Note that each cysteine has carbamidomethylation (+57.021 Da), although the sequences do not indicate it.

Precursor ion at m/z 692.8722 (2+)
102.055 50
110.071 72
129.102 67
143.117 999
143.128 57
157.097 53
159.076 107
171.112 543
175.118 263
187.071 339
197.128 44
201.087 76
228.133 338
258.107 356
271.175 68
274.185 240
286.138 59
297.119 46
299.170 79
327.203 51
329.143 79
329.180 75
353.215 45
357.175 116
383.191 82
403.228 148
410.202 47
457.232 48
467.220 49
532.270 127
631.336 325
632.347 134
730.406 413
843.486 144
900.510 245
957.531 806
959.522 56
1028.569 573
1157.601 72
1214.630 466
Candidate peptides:
1) AVGEAGGLVVEEVR | 0.99
Formula: C59H101N17O21
Calculated monoisotopic mass: 1383.7358 Da
Error: -4.3 ppm
Share of listed intensity explained: 91%
Backbone bonds with an ion: 12 of 13
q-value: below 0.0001
Protein match: K(+)-insensitive pyrophosphate-energized proton pump (hppA, A0A0K2GGC2)
Residues: 532-545
Residues the ladder does not order: A1-V2
Ions assigned: {"102.055": "E immonium", "129.102": "internal VG-CO", "143.117": "a2+", "157.097": "internal VG", "159.076": "internal GE-CO", "171.112": "b2+", "175.118": "y1+", "187.071": "internal GE", "201.087": "internal EA", "228.133": "b3+", "258.107": "internal GEA", "274.185": "y2+", "286.138": "internal VGE", "299.170": "internal AGGL", "327.203": "internal GGLV", "329.180": "a4+", "357.175": "b4+", "403.228": "y3+", "410.202": "b5-H2O+", "467.220": "b6-H2O+", "532.270": "y4+", "631.336": "y5+", "730.406": "y6+", "843.486": "y7+", "900.510": "y8+", "957.531": "y9+", "1028.569": "y10+", "1157.601": "y11+", "1214.630": "y12+"}

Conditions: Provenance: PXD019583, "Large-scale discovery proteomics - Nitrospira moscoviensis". The biological material was derived from Nitrospira moscoviensis. Sample conditions: run type: fraction series; strain: M-1; genome: NZ_CP011801.1; material: cells; medium: NOB mineral salts medium with nitrite; setting: membrane bioreactor, steady state; extract: soluble protein fraction, high pH reversed-phase fractionated; fraction: high pH fraction 8. The proteins were cleaved with trypsin. The data come from Q Exactive.